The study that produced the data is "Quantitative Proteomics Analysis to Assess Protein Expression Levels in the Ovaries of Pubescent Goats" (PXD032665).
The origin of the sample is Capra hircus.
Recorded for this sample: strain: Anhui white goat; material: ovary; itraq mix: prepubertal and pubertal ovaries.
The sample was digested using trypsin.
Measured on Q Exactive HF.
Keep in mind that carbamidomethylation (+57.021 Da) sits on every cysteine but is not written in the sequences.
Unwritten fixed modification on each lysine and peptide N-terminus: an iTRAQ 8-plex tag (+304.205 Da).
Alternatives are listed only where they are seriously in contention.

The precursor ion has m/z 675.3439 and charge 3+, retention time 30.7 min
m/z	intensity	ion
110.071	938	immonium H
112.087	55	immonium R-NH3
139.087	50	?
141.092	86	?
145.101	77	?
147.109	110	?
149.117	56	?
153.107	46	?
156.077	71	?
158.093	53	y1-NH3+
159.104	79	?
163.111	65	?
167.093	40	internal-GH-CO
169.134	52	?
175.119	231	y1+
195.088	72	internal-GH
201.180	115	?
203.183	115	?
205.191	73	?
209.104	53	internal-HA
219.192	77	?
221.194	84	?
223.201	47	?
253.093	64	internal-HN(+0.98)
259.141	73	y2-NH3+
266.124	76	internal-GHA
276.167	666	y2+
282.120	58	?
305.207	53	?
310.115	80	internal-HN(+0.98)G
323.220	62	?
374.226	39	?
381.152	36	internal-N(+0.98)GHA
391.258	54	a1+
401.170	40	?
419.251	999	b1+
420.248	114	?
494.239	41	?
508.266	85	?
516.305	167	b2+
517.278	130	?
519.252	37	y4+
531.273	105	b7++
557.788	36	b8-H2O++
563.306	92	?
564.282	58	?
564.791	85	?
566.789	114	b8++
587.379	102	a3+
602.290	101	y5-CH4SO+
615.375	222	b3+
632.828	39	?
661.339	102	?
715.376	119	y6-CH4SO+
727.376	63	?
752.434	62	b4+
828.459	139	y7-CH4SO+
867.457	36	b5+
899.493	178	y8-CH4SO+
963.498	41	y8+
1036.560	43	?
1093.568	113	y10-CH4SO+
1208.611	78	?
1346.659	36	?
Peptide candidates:
  NPVHN(+0.98)GHALLM(+15.99)QDTR (98%)
Molecular formula: C78[13C]7H138N27[15N]O27S
Theoretical neutral mass: 2023.0212 Da
Matched intensity: 68%
Bonds covered: 10 of 14
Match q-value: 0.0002
Neutral mass: 2023.010 Da
Order not shown by the fragments: G6-H7, L9-M11, Q12-D13